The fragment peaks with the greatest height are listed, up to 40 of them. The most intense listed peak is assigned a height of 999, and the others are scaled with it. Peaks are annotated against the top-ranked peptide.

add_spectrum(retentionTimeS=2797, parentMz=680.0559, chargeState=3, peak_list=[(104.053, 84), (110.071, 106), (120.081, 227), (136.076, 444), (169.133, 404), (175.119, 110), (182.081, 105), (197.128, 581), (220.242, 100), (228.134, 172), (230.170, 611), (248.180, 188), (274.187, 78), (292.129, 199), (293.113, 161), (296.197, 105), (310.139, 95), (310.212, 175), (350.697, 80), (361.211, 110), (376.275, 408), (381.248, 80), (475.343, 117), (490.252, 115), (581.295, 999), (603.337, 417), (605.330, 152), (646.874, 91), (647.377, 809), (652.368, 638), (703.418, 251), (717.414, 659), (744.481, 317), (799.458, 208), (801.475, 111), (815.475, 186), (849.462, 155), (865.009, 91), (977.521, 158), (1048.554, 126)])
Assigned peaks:
  104.053 imm. M
  136.076 imm. Y
  182.081 y1
  230.170 tag ion
  292.129 y2-H2O
  293.113 y2-NH3
  296.197 internal PVV
  310.139 y2
  310.212 internal LPV
  490.252 b2
  603.337 b3
  605.330 y5
  717.414 b8++
  799.458 b5
  815.475 b10++
  865.009 b11++
Rank 1: (tmt)-EMLPVYNK(tmt)PVVQY
Confidence in the match: 0.99
Modified residues: a TMT 6/10/11-plex tag on the N-terminus and a TMT 6/10/11-plex tag on K8
Elemental formula: C90[13C]8H154N18[15N]2O24S
Monoisotopic mass: 2037.1375 Da
Intensity explained: 37%
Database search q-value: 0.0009
Peptide ends: one end was not made by the enzyme
Order not shown by the fragments: E1-M2, P4-V5, Y6-K8, P9-V10

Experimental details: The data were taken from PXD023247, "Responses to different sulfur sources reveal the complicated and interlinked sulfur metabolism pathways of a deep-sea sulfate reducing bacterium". The sample derives from Oceanidesulfovibrio marinus. Sample details: run type: fraction series; strain: CS1; material: cells. Protease: trypsin. Recorded with HCD fragmentation (instrument: Q Exactive Plus).